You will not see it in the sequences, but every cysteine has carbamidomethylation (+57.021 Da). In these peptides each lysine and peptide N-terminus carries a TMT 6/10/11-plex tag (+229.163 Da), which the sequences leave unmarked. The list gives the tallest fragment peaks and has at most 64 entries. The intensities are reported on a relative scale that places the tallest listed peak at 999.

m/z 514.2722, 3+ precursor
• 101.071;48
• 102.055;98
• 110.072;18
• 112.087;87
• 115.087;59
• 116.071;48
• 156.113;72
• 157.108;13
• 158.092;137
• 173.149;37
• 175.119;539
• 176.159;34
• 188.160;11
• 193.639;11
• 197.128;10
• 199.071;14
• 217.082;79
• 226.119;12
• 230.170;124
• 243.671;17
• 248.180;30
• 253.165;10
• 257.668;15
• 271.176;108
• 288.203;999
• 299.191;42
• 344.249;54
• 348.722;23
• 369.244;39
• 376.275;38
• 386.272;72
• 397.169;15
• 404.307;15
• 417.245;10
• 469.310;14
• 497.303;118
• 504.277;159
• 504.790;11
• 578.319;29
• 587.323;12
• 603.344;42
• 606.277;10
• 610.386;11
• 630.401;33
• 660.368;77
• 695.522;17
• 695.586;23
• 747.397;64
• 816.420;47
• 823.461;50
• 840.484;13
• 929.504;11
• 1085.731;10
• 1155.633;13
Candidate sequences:
1. RQLS[Phospho]SGVSEIR: confident
Modifications: phosphorylation on S4; Intensity explained: 80%; Bonds covered: 9 of 10; From protein: Heat shock protein beta-1 (HSPB1, P04792); Organism: Homo sapiens; Precursor neutral mass: 1539.795 Da; Order not fixed by the main ion series: L3-S4
Assignments:
- 101.071: immonium Q
- 102.055: immonium E
- 112.087: immonium R-NH3
- 157.108: y1-H2O
- 158.092: y1-NH3
- 175.119: y1
- 193.639: b1^2
- 199.071: int(SE-H2O)
- 217.082: int(SE)
- 230.170: intact tag
- 257.668: b2^2
- 271.176: y2-NH3
- 288.203: y2
- 348.722: b4-H3PO4^2
- 386.272: b1
- 417.245: y3
- 497.303: b2-NH3
- 504.277: y4
- 578.319: b9-H3PO4^2
- 603.344: y5
- 610.386: b3-NH3
- 660.368: y6
- 747.397: y7
- 816.420: y8-H3PO4
- 840.484: b6-H3PO4
- 929.504: y9-H3PO4
- 1155.633: b9-H3PO4

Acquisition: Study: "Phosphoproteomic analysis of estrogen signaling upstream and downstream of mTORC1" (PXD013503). In terms of species, the sample is from Homo sapiens. The sample: strain: MCF-7; material: cells; mixed conditions: estrogen; estrogen plus rapamycin. Tandem mass spectra were obtained on Q Exactive.